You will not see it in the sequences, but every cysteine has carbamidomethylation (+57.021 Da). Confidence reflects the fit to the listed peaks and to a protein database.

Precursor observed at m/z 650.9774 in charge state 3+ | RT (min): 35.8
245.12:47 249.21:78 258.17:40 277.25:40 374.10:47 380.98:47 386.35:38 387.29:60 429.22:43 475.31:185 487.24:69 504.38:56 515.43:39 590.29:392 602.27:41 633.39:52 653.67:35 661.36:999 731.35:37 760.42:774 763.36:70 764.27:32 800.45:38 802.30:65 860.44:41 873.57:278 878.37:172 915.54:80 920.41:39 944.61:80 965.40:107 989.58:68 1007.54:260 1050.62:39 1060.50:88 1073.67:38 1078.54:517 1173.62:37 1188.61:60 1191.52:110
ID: YLDEELDEALVADAQEK
Estimated confidence: 99%
Elemental formula: C84H131N19O34
Calculated monoisotopic mass: 1949.9106 Da
Precursor mass error: -0.1 ppm
Intensity explained: 83%
Bond coverage: 9 of 16
Stretches of unproven order: Y1-L2, D3-L6, A14-K17
Annotation: [(249.21, "a2"), (258.17, "y2-H2O"), (277.25, "b2"), (387.29, "y3-NH3"), (475.31, "y4"), (504.38, "b8++"), (590.29, "y5"), (661.36, "y6"), (760.42, "y7"), (763.36, "b6"), (764.27, "b6 isotope"), (860.44, "b7-H2O"), (873.57, "y8"), (878.37, "b7"), (944.61, "y9"), (1007.54, "b8"), (1060.50, "b9-H2O"), (1073.67, "y10"), (1078.54, "b9"), (1173.62, "b10-H2O"), (1188.61, "y11"), (1191.52, "b10")]

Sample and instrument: The proteins underwent trypsin digestion. Instrument: Orbitrap Fusion Lumos. Fragment masses are of low resolution, good to about 0.5 m/z.